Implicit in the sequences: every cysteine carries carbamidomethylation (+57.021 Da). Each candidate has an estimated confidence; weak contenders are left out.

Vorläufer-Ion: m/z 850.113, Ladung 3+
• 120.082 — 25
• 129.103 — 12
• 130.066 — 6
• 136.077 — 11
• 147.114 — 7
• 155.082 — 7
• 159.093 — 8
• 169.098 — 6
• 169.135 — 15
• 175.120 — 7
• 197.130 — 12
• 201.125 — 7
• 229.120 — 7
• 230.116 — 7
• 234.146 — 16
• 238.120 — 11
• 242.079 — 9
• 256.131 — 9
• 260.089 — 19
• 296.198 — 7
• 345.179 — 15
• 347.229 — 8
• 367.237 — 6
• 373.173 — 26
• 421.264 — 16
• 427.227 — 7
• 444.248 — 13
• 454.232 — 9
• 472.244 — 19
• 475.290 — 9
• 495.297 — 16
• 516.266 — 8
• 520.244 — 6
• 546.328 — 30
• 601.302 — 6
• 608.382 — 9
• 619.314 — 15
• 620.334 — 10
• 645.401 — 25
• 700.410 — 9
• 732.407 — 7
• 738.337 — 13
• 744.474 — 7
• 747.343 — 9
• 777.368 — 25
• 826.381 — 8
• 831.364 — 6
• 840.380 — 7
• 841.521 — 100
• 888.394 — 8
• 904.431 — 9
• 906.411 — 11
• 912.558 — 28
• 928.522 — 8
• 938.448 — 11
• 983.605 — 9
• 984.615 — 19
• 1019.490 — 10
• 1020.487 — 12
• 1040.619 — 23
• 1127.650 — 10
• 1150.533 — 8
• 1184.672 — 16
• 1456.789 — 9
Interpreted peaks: 841.521 y8, 546.328 y5, 912.558 y9, 373.173 b4, 120.082 immonium F, 645.401 y6, 1040.619 y11, 472.244 b5, 260.089 b3, 1184.672 y13, 234.146 y2, 495.297 internal-PVVAQ, 421.264 y8^2, 345.179 a4, 619.314 b6, 169.135 internal-PV-CO, 444.248 a5, 129.103 y1-H2O, 197.130 internal-PV, 1127.650 y12, 242.079 b3-H2O, 983.605 y10, 475.290 y4, 1456.789 y17, 608.382 internal-PVVAQI, 454.232 b5-H2O, 347.229 y3, 201.125 internal-IS, 147.114 y1, 229.120 internal-DL, 230.116 internal-TAG, 744.474 y7, 296.198 internal-PVV, 601.302 b6-H2O, 169.098 internal-AP, 367.237 internal-APVV
Peptide call: GSDLVFITAGMGGGTGSGAAPVVAQISK
Reliability: 99%
Mods: none
Chemical formula: C110H182N30O37S
Monoisotopic mass: 2547.3003 Da
Matched intensity: 68%
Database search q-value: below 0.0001
Protein match: Cell division protein FtsZ homolog 1, chloroplastic (FTSZ1, Q42545)
Protein positions: 157-184
Precursor neutral mass: 2547.317 Da
Stretches of unproven order: G1-D3, I7-M11, G12-T15

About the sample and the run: The sample material stems from Arabidopsis thaliana. Soluble protein extracts from 6-day-old seedlings grown on plates with or without the plastid translation inhibitor lincomycin were analysed by DDA proteomics to find chloroplast transit peptide fragments. Wild type and gun1 mutants were compared; the runs here are wild type (Col-0) only. Proteins were proteolysed with trypsin. Source instrument: Q Exactive.